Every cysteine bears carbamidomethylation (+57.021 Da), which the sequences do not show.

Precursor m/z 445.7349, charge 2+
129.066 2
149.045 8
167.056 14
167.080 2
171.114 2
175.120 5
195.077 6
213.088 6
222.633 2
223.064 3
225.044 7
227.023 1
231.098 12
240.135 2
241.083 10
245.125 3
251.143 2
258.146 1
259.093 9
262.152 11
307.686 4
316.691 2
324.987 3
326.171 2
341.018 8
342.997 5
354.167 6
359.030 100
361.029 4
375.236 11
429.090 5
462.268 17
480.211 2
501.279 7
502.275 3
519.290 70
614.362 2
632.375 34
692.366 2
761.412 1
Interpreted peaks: 175.120 = y1, 262.152 = y2, 375.236 = y3, 462.268 = y4, 519.290 = y5, 632.375 = y6, 316.691 = y6^2, 761.412 = y7, 259.093 = b2, 245.125 = y2-17, 222.633 = y4-18^2, 501.279 = y5-18, 251.143 = y5-18^2, 614.362 = y6-18, 307.686 = y6-18^2, 241.083 = b2-18, 354.167 = b3-18, 231.098 = a2, 171.114 = LG internal, 240.135 = LGS-18 internal, 258.146 = LGS internal
Best candidate: EELGSLSR
Conf.: 99%
Also possible: n/a
Modifications: none; Molecular formula: C36H63N11O15; Matched intensity: 54%

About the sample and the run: Biological source: Homo sapiens. Proteins were proteolysed with trypsin. Fragmentation = HCD.